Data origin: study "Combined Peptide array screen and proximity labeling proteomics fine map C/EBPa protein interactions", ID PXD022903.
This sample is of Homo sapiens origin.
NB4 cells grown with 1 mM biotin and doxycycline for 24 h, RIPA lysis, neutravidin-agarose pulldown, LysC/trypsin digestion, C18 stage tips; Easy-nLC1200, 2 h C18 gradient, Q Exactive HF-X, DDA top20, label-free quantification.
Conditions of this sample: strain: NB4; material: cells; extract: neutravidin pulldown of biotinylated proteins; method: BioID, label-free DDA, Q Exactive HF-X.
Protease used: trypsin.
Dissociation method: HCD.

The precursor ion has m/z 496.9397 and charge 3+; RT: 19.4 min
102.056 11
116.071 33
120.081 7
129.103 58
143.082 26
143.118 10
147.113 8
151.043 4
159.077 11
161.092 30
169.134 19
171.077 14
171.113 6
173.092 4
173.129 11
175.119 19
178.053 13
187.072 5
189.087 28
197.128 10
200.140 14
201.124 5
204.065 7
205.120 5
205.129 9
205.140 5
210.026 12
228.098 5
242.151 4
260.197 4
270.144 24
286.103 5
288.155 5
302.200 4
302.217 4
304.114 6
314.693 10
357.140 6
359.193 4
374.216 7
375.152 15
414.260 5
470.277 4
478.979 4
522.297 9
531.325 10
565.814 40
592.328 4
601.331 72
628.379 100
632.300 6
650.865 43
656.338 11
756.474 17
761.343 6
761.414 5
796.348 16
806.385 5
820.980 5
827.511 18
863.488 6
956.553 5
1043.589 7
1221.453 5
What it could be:
#1 STVASSEAKPAATIR (99%)
Modifications: none
Elemental formula: C62H109N19O23
Error: +1.9 ppm
Bond coverage: 10 of 14
Protein: Nuclear factor related to kappa-B-binding protein (NFRKB, Q6P4R8)
Species: Homo sapiens
Precursor neutral mass: 1487.797 Da
Fragment annotation:
175.119 → y1
531.325 → y5
628.379 → y6
314.693 → y6(2+)
756.474 → y7
827.511 → y8
414.260 → y8(2+)
956.553 → y9
1043.589 → y10
522.297 → y10(2+)
565.814 → y11(2+)
601.331 → y12(2+)
650.865 → y13(2+)
189.087 → b2
288.155 → b3
359.193 → b4
592.328 → y12-18(2+)
171.077 → b2-18
270.144 → b3-18
161.092 → a2
143.082 → int(AA)
143.118 → int(VA-28)
159.077 → int(AS)
171.113 → int(VA)
173.092 → int(AT)
173.129 → int(TV-28)
200.140 → int(AK)
201.124 → int(TV)
286.103 → int(SSE-18)
304.114 → int(SSE)
375.152 → int(ASSE)
102.056 → imm(E)
Probably co-isolated: RQLEEAEEEAQR, 3+, precursor 496.58. Ions: y3 374.216, y5 632.300, b5 656.338, y6 761.343